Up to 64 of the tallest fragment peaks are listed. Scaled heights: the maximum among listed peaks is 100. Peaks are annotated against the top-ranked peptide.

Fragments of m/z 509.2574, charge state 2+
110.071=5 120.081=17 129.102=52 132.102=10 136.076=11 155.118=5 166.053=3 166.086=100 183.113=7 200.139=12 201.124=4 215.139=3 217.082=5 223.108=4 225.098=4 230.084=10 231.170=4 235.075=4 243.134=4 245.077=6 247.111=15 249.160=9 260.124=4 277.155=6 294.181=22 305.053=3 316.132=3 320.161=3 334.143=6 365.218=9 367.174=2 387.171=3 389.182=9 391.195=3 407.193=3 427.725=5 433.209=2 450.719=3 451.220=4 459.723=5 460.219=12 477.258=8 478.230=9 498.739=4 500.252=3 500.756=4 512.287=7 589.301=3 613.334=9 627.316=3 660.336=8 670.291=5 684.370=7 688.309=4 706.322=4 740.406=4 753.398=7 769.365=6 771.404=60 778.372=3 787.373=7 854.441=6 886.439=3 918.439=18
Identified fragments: y1 +F 166.086, y2 +K 294.181, y3 +A 365.218, y4 +F 512.287, y5 +T 613.334, y6 +A 684.370, y7 +S 771.404, y8 +M(ox) 918.439, y8++ 459.723, b2 +VM(ox) 247.111, b3 +S 334.143, y2-NH3 277.155, y7-H2O 753.398, y8-CH4SO 854.441, y8-CH4SO++ 427.725, y8-H2O++ 450.719, b2-CH4SO 183.113, b3-H2O 316.132, b4-H2O 387.171, b6-CH4SO 589.301, b7-CH4SO 660.336, b7-H2O 706.322, parent-CH4SO++ 477.258, parent-H2O++ 500.252, internal AK 200.139, internal M(ox)S 235.075, internal SAT 260.124, internal ATF 320.161, internal ATFA 391.195, internal SATF 407.193, imm. F 120.081, y8-H2O++ isotope 451.220
Shortlist:
1. VM(ox)SATFAKF (confidence 99%)
Molecular formula: C47H72N10O13S
Monoisotopic mass: 1016.5001 Da
Error: +0.1 ppm
Matched intensity: 63%
Taxon: Homo sapiens

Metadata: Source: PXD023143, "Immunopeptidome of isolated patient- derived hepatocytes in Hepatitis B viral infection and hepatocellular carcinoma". Material from Homo sapiens was analysed. Recorded for this sample: extract: HLA-I bound peptides (immunoprecipitation). The workflow contained no protease digestion step. The mass spectrometer used was Orbitrap Fusion Lumos, with HCD as the fragmentation method.